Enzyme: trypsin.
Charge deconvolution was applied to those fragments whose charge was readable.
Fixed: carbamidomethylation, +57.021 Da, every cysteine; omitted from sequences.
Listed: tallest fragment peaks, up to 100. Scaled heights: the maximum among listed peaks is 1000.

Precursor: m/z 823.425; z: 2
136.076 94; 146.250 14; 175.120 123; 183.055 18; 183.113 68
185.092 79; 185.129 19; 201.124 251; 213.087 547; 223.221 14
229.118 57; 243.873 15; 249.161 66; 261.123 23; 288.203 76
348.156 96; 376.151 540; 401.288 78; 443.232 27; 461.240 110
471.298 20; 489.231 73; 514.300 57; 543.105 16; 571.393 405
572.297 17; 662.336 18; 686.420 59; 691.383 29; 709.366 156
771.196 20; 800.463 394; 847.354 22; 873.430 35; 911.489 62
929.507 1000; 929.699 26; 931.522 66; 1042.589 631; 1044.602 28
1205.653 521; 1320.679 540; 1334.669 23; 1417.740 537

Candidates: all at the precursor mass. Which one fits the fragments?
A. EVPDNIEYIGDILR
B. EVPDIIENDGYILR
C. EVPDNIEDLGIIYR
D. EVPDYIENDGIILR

Choice D, EVPDYIENDGIILR. Matches (b and y ions) = 9 for A, 8 for B, 6 for C and 13 for D.

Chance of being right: 99%
Interpreted peaks: 175.12 y1; 288.20 y2; 401.29 y3; 571.39 y5; 686.42 y6; 800.46 y7; 929.51 y8; 1042.59 y9; 1205.65 y10; 1320.68 y11; 1417.74 y12; 709.37 y12++; 229.12 b2; 911.49 y8-H2O; 201.12 a2; 185.09 internal PD-CO; 213.09 internal PD; 376.15 internal PDY; 489.23 internal PDYI; 136.08 Y immonium